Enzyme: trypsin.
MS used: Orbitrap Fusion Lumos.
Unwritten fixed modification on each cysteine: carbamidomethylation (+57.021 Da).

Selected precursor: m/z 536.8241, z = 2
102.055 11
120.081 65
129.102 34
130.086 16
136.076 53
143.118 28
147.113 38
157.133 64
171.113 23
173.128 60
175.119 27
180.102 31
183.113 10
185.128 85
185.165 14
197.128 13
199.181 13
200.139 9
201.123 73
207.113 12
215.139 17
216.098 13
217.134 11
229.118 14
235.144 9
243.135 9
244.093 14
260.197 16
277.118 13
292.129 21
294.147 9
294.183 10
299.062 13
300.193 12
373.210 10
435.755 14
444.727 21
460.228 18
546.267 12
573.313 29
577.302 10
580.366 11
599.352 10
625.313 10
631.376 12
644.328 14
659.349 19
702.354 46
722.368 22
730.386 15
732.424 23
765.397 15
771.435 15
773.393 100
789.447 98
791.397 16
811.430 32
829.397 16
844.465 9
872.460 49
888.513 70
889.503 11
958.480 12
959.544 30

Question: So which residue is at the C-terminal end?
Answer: Lysine [K].

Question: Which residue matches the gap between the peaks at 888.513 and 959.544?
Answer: The gap comes to 71.031. The residue that fits is alanine (A), residue mass 71.037.

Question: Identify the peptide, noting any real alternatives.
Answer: LAVGTSNGLLK (confident)

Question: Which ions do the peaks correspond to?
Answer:
m/z 129.102: y1-H2O
m/z 130.086: y1-NH3
m/z 147.113: y1
m/z 157.133: a2
m/z 185.128: b2
m/z 260.197: y2
m/z 435.755: y9-H2O++
m/z 631.376: y6
m/z 732.424: y7
m/z 771.435: y8-H2O
m/z 789.447: y8
m/z 888.513: y9
m/z 959.544: y10

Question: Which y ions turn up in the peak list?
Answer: y1, y2, y6, y7, y8, y9 and y10.